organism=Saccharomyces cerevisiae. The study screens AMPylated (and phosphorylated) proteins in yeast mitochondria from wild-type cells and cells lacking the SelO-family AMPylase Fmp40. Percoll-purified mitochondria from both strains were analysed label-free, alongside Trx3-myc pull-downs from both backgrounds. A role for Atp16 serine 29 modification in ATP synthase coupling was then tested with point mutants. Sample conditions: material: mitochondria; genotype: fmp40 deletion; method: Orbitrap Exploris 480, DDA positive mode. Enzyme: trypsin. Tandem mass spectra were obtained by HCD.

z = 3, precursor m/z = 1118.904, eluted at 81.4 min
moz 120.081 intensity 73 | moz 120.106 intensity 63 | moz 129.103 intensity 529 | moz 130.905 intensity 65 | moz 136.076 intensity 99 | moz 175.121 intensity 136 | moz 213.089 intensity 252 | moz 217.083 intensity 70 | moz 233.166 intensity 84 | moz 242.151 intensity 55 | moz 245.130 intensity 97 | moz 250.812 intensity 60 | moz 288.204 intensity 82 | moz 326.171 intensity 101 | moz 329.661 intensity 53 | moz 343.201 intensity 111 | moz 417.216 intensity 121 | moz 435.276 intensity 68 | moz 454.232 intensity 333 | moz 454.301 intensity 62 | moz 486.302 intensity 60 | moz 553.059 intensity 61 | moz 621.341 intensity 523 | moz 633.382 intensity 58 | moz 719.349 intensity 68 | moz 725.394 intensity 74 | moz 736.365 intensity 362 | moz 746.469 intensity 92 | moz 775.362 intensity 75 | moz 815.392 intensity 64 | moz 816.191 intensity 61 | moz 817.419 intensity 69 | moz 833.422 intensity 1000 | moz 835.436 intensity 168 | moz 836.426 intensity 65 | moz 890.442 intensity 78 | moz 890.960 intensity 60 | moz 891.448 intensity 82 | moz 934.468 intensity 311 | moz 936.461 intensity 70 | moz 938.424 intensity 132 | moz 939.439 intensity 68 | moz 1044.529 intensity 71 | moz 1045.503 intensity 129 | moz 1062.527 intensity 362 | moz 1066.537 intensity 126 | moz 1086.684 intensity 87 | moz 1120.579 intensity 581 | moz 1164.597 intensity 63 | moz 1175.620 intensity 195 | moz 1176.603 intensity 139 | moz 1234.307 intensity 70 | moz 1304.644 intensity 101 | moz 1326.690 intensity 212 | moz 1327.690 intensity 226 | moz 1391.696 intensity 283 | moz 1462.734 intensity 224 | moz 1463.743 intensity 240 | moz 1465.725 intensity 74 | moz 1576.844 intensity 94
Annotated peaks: y1 at 175.12, y2 at 288.20, y3 at 435.28, y5 at 621.34, y6 at 736.37, y7 at 833.42, y7^2 at 417.22, y8 at 934.47, y9 at 1062.53, y10 at 1175.62, y11 at 1304.64, y12 at 1391.70, y13 at 1462.73, b4 at 486.30, b5 at 633.38, b6 at 746.47, b11 at 1326.69, b15^2 at 890.44, y6-NH3 at 719.35, y9-H2O at 1044.53, y9-NH3 at 1045.50, b14-H2O^2 at 817.42, a2 at 233.17, internal-PD at 213.09, internal-SE at 217.08, internal-LQ at 242.15, internal-PF at 245.13, internal-PDL at 326.17, internal-LQT at 343.20, internal-PDLQ at 454.23, Imm-F at 120.08, Imm-Y at 136.08, b11 13C at 1327.69, y13 13C at 1463.74
Best hit: FLKPFISSDQYPDLQIASELQTPN[+0.9840]GEFIR
Probability: 98%
Mods: deamidation on N24
Theoretical neutral mass: 3353.6820 Da
Bond coverage: 17 of 28
From protein: Mitochondrial import inner membrane translocase subunit TIM54 (TIM54, P47045)
Order not fixed by the main ion series: F1-P4, S7-Y11, P12-Q15, G25-E26